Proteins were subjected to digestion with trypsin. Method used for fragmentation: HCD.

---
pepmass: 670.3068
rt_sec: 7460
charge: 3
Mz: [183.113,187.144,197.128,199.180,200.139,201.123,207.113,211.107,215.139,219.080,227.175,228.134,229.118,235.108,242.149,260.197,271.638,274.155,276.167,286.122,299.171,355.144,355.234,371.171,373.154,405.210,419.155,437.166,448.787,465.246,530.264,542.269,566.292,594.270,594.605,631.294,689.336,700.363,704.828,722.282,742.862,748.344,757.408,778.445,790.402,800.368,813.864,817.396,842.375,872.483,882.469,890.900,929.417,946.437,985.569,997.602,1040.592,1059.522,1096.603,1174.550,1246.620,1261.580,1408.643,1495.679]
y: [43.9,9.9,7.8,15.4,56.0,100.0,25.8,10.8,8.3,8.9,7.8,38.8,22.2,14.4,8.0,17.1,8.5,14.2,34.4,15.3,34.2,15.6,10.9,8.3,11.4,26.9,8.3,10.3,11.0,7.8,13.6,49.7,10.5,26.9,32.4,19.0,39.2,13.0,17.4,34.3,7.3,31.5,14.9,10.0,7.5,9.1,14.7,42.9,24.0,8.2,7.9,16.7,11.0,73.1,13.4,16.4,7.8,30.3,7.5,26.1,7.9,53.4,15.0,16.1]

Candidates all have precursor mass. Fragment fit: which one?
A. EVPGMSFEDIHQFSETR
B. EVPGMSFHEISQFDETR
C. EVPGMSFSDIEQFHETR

C - EVPGMSFSDIEQFHETR. A count of matched b and y ions gives 12 for A, 12 for B and 19 for C.

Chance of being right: 0.99
Annotated peaks: y2 (276.167), y3 (405.210), y4 (542.269), y4²⁺ (271.638), y5 (689.336), y6 (817.396), y7 (946.437), y8 (1059.522), y8²⁺ (530.264), y9 (1174.550), y10 (1261.580), y10²⁺ (631.294), y11 (1408.643), y11²⁺ (704.828), y12 (1495.679), y13²⁺ (813.864), y14²⁺ (842.375), y15²⁺ (890.900), y15³⁺ (594.270), b2 (229.118), y6-NH3 (800.368), y7-NH3 (929.417), b2-H2O (211.107), a2 (201.123), VP internal (197.128), SF-CO internal (207.113), MS internal (219.080), SF internal (235.108), PGM internal (286.122), PGMS internal (373.154), SFSD internal (437.166), y15³⁺ isotope (594.605)